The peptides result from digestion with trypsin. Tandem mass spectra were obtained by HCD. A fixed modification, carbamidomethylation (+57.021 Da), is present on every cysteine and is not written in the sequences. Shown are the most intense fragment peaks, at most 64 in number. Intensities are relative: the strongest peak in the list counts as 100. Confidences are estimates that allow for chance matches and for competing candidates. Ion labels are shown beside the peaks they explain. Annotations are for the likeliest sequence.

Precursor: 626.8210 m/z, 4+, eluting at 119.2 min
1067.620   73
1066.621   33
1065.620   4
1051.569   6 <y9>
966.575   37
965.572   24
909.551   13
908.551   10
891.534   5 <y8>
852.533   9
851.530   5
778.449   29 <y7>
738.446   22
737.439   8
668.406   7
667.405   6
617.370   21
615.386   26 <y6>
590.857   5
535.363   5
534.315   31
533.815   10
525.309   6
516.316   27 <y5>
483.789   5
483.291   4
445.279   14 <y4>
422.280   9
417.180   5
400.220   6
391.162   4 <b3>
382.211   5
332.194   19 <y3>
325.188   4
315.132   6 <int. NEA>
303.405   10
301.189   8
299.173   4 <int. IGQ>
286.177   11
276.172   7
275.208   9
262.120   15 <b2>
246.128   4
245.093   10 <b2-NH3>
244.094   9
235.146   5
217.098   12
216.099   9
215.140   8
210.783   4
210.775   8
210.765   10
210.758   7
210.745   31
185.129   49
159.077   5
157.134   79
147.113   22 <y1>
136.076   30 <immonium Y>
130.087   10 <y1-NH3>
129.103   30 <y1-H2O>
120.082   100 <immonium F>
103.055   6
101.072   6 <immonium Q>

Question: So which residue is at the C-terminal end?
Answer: K, that is, lysine.

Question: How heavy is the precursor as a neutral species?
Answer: Using (m/z − 1.00728) × 4, the mass is 2503.255 Da.

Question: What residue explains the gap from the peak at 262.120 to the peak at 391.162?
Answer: The observed gap, 129.042, agrees with the residue mass of glutamate (E), 129.043.

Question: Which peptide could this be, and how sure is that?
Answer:
1. FNEAQDESKKLYCIYVAIGQK - high
Further peaks fit a co-eluting peptide: ALTGGIAMLFKK [z=2] - 185.129: b2, 275.208: y2, 286.177: b3, 400.220: b5, 422.280: y3, 535.363: y4, 737.439: y6, 1065.620: y10